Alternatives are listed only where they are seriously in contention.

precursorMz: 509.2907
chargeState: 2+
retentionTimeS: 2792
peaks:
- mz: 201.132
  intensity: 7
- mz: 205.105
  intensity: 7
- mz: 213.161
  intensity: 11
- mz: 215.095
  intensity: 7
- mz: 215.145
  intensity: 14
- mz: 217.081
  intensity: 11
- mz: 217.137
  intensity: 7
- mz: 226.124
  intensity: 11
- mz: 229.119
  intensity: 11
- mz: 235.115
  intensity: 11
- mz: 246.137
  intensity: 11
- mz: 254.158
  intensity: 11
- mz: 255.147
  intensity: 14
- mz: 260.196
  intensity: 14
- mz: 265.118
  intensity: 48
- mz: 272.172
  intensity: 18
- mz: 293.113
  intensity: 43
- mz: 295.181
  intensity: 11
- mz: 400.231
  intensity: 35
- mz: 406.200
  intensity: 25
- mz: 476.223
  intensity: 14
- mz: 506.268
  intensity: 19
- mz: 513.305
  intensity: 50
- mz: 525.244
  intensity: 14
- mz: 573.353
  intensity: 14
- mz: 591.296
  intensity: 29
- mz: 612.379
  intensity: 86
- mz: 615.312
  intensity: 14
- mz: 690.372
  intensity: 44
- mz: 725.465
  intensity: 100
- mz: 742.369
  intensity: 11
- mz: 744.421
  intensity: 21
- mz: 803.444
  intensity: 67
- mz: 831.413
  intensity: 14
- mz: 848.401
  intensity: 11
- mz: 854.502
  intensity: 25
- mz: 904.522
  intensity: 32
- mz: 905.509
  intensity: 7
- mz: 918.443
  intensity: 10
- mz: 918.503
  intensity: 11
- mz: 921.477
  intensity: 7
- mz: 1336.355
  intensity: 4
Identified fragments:
| m/z | ion |
|---|---|
| 213.161 | int. IV |
| 255.147 | y2-NH3 |
| 265.118 | a2 |
| 272.172 | y2 |
| 293.113 | b2 |
| 400.231 | y3 |
| 406.200 | b3 |
| 513.305 | y4 |
| 612.379 | y5 |
| 725.465 | y6 |
| 854.502 | y7 |
Rank 1: YEIVLQPR
Certainty: 99%
Modifications: none
Calculated mass: 1016.5655 Da
Mass error: +1.3 ppm
Cleavages seen: 6 of 7
Observed mass: 1016.567 Da
Residues the ladder does not order: P7-R8

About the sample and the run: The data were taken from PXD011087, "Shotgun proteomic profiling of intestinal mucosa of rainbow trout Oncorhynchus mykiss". Species sampled: Oncorhynchus mykiss. Experimental condition: material: posterior intestinal mucosa; treatment: Yersinia ruckeri biotype 2 (A7959-11) bath exposure; time: 3 days post exposure; extract: FASP tryptic digest. The sample was digested using trypsin. Instrument = TripleTOF 5600.